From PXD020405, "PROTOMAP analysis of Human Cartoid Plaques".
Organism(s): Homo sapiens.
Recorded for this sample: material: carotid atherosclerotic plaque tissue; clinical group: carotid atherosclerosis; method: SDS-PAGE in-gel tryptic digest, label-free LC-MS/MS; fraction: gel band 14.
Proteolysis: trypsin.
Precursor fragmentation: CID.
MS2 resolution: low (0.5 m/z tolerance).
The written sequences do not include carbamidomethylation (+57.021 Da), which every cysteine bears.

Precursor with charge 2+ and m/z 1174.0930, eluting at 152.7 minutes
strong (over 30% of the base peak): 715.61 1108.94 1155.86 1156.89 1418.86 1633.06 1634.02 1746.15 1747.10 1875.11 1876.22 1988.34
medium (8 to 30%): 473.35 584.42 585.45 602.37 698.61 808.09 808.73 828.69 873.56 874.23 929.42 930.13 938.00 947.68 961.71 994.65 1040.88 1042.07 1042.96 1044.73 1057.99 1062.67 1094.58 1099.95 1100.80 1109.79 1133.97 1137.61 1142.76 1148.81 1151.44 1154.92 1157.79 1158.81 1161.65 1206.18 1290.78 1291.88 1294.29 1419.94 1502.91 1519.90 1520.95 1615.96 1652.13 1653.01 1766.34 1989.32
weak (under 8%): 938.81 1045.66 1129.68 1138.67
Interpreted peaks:
y4	473.35
y5 +E	602.37
y6 +L	715.61
y7 +L	828.69
y14	1634.02
y15 +I	1747.10
y15++	874.23
b9	1062.67
b11 +LD	1290.78
b12 +Q	1418.86
b13 +T	1519.90
b14 +L	1633.06
b15 +L	1746.15
b16 +E	1875.11
b17 +L	1988.34
b17++	994.65
b19++ +NN	1108.94
y5-NH3	585.45
y6-NH3	698.61
b5-NH3	584.42
b8-H2O	961.71
b9-H2O	1044.73
b13-NH3	1502.91
b14-NH3	1615.96
b11 isotope	1291.88
b12 isotope	1419.94
b13 isotope	1520.95
b17 isotope	1989.32
Call: EENVEIHQT[Dehydrated]LDQTLLELNNL (0.30); or EENVE[Dehydrated]IHQTLDQTLLELNNL (0.20); or EENVEIHQTLD[Dehydrated]QTLLELNNL (0.15); or EE[Dehydrated]NVEIHQTLDQTLLELNNL (0.15); or other (0.20)
These differ only in where the modification sits.
Neutral mass: 2346.171 Da